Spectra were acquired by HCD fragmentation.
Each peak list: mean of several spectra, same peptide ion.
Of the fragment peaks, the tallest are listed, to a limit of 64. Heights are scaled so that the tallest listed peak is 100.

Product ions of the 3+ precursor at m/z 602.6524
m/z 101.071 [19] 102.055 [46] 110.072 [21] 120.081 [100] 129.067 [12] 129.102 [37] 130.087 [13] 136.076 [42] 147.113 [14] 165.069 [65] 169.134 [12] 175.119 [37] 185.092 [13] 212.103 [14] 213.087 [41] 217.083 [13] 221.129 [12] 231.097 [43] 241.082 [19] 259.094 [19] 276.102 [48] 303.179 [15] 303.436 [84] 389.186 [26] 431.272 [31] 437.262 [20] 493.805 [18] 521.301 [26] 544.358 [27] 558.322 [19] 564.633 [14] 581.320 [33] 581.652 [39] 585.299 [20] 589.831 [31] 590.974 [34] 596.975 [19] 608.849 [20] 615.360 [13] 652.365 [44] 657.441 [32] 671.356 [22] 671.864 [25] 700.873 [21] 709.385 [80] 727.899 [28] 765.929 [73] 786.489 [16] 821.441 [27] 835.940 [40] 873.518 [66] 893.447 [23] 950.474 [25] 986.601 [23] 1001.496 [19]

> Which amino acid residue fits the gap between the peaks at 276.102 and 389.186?
Difference 113.084, in line with leucine or isoleucine (L/I) (residue mass 113.084).

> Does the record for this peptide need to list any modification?
Yes, it has oxidation on M1.

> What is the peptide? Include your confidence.
M[+15.9949]QLNSTEISELIKQR, confident

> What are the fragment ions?
101.071: immonium Q
102.055: immonium E
175.119: y1
212.103: b2-CH4SO
276.102: b2
303.179: y2
389.186: b3
431.272: y3
437.262: y7 2+
493.805: y8 2+
544.358: y4
558.322: y9 2+
581.320: parent-CH4SO 3+
581.652: parent-CH4SO 3+ 13C
596.975: parent-NH3 3+
608.849: y10 2+
652.365: y11 2+
657.441: y5
700.873: y12-NH3 2+
709.385: y12 2+
765.929: y13 2+
786.489: y6
821.441: y14-NH3 2+
873.518: y7
986.601: y8

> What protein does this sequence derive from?
ATP synthase subunit alpha (atpA, P0ABB0), residues 1 to 15.

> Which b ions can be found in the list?
b2 and b3.

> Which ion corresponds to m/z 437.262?
You are looking at y7 2+ at m/z 437.262, which corresponds to the last 7 residues (SELIKQR), charge 2+.